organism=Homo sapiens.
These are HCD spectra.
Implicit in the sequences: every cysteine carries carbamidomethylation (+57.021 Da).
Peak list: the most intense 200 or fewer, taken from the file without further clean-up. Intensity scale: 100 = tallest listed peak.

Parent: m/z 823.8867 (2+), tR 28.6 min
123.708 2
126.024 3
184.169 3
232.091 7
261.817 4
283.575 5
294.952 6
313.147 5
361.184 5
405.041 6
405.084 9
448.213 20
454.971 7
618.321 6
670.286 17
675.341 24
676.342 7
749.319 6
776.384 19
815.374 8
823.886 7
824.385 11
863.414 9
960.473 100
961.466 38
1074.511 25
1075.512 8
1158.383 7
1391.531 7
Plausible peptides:
#1 SGSVGGQNPSTGGISADR, probability 99%
PTMs: none
Calculated mass: 1645.7656 Da
Error: -4.1 ppm
Matched intensity: 73%
Bonds covered: 9 of 17
From protein: Mediator of RNA polymerase II transcription subunit 13-like (MED13L, Q71F56)
Protein positions: 1608-1625
Species: Homo sapiens
Neutral mass: 1645.759 Da
Order not shown by the fragments: S1-S3, V4-Q7, G13-I14, A16-R18
Ion assignments:
  361.184 y3
  448.213 y4
  618.321 y6
  675.341 y7
  776.384 y8
  863.414 y9
  960.473 y10
  1074.511 y11
  232.091 b3
  313.147 b4-18
  670.286 b8-17
  815.374 p-17^2
  823.886 p^2
  676.342 y7 isotope
  824.385 p^2 isotope
  1075.512 y11 isotope